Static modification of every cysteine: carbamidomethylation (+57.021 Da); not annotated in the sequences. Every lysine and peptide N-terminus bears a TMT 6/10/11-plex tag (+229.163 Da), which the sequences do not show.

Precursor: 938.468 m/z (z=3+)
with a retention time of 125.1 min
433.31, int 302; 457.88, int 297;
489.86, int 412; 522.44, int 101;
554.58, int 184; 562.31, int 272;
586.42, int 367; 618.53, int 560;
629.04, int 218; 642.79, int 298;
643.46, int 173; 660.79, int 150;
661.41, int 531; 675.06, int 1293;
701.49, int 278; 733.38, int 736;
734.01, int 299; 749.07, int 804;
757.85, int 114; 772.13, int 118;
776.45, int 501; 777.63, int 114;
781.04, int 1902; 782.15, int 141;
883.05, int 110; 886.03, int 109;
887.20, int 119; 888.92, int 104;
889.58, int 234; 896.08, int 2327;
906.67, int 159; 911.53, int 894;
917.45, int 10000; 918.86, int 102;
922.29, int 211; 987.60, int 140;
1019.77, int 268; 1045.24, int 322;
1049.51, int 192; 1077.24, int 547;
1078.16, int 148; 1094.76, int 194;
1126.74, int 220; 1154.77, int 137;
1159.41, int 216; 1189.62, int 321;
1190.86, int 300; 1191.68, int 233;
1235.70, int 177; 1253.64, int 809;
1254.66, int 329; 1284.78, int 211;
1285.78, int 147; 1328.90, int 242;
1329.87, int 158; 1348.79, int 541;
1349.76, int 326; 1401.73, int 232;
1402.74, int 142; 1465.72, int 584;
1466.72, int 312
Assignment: M(+15.99)EKDEQIPDGM(+15.99)CIDVEGK
Est. probability: 99%
Modifications: oxidation on M1 and oxidation on M11
Share of listed intensity explained: 32%
Cleavages seen: 8 of 17
Protein match: Regucalcin (Rgn, Q03336)
Protein positions: 196-213
Species: Rattus norvegicus
Precursor neutral mass: 2812.382 Da
Ions assigned: 433.31 y2, 489.86 b4++, 562.31 y3, 661.41 y4, 675.06 b7++, 733.38 y11++, 776.45 y5, 777.63 y5 isotope, 781.04 b9++ or y12-H2O++, 889.58 y6, 1019.77 b13++, 1077.24 b14++, 1126.74 b15++, 1253.64 y9, 1254.66 y9 isotope, 1348.79 b7, 1349.76 b7 isotope, 1465.72 y11, 1466.72 y11 isotope

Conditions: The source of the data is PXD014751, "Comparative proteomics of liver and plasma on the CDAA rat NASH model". The sample was obtained from Rattus norvegicus. Conditions of this sample: strain: Han Wistar (RjHan:WI); time: 12 weeks on diet; diet: CDAA and CSAA animals mixed in one TMT plex. The proteins underwent trypsin digestion. Mass spectrometer Orbitrap Fusion Lumos, fragmentation CID. Fragment tolerance: 0.5 m/z.